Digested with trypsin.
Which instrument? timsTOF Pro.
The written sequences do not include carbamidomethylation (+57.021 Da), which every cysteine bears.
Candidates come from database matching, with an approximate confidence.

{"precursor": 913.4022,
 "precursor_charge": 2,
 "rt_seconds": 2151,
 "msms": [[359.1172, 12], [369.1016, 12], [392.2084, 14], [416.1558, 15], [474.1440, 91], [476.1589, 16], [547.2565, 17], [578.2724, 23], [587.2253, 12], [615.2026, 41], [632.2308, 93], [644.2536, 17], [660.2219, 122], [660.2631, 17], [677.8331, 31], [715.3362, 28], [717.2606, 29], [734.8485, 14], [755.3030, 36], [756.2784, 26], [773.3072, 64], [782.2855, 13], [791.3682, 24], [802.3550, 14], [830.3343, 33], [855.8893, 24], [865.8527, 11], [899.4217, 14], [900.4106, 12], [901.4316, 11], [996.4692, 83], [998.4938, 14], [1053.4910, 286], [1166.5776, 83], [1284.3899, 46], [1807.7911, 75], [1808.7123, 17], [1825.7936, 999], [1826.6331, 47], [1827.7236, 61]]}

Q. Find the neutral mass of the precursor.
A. Using (m/z − 1.00728) × 2, the mass is 1824.790 Da.

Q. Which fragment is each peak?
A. b3 at 359.1172, y4 at 392.2084, internal NDW at 416.1558, b4 at 474.1440, y6 at 578.2724, a5 at 632.2308, b5 at 660.2219, y7 at 715.3362, b6-H2O at 755.3030, b6-NH3 at 756.2784, b6 at 773.3072, y15^2 at 791.3682, y8 at 802.3550, b7 at 830.3343, y16^2 at 855.8893, y9 at 899.4217, y10 at 996.4692, y11 at 1053.4910, y12 at 1166.5776, p at 1825.7936

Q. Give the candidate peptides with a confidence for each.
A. DENDWIGPPSHADGSTK
Probability correct: 0.99

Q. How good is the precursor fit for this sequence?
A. Using the theoretical m/z of 913.4030, one obtains an error of -0.9 ppm.